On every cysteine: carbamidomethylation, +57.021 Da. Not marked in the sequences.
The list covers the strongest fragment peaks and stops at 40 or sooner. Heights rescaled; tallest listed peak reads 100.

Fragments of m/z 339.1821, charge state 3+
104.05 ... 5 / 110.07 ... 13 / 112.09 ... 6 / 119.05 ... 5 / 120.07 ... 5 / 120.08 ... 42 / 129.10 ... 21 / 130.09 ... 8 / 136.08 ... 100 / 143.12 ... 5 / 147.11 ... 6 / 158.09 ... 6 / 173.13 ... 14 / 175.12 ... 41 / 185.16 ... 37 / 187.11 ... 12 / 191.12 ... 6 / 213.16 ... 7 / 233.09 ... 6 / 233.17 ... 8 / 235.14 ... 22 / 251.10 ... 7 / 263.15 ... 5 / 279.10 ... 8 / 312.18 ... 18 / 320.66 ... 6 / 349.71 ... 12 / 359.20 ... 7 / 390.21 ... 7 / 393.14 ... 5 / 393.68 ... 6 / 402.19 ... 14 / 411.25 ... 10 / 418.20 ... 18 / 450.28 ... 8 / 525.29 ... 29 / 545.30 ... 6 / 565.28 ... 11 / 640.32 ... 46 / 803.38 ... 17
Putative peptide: IVYDNVHR - 0.99
Calculated monoisotopic mass: 1014.5247 Da
Precursor error: -0.2 ppm
Share of listed intensity explained: 62%
Protein: FAD linked oxidase, C-terminal domain protein (C7S16_0352, A0AAW9CY18)
Protein's organism: Burkholderia thailandensis
Neutral mass: 1014.524 Da
Ions assigned: 175.12 is y1+; 312.18 is y2+; 411.25 is y3+; 525.29 is y4+; 263.15 is y4++; 640.32 is y5+; 320.66 is y5++; 803.38 is y6+; 402.19 is y6++; 213.16 is b2+; 158.09 is y1-NH3+; 393.68 is y6-NH3++; 185.16 is a2+; 251.10 is internal-YD-CO; 279.10 is internal-YD; 393.14 is internal-YDN; 110.07 is imm. H; 112.09 is imm. R-NH3; 136.08 is imm. Y

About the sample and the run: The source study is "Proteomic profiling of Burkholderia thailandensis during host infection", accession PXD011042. Species listed for the study: Homo sapiens and Burkholderia thailandensis. Sample details: extract: total lysate (input); fraction: gel band 10. Proteolytic enzyme: trypsin. The peptides were measured on Q Exactive.